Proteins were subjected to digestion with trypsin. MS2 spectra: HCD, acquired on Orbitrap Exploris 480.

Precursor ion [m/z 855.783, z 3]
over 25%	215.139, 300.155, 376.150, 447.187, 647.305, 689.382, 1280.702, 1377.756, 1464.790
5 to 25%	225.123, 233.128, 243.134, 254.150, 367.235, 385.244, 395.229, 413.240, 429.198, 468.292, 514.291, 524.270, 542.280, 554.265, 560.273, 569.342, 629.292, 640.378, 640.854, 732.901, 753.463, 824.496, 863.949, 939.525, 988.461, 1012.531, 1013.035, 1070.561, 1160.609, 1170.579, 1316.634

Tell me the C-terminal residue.
Lysine, symbol K.

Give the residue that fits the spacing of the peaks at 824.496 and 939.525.
A difference of 115.029 is observed; it matches aspartate (D), residue mass 115.027.

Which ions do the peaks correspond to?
[(468.292, "y4"), (569.342, "y5 +T"), (640.378, "y6 +A"), (753.463, "y7 +I"), (824.496, "y8 +A"), (939.525, "y9 +D"), (1070.561, "y10 +M"), (1280.702, "y12 +PL"), (640.854, "y12 2+"), (1377.756, "y13 +P"), (689.382, "y13 2+"), (1464.790, "y14 +S"), (732.901, "y14 2+"), (1012.531, "y19 2+"), (243.134, "b2 +EL"), (300.155, "b3 +G"), (413.240, "b4 +L"), (542.280, "b5 +E"), (988.461, "b9"), (225.123, "b2-H2O"), (395.229, "b4-H2O"), (524.270, "b5-H2O"), (215.139, "a2"), (385.244, "a4"), (376.150, "int PYD"), (447.187, "int PYDA"), (554.265, "int PPLMD"), (560.273, "int PYDAL"), (647.305, "int PYDALS"), (1013.035, "y19 2+ isotope")]

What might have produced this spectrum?
ELGLEPYDALSPPLMDAIATHIAK
Confidence in the match: 99%

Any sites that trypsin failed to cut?
There are none.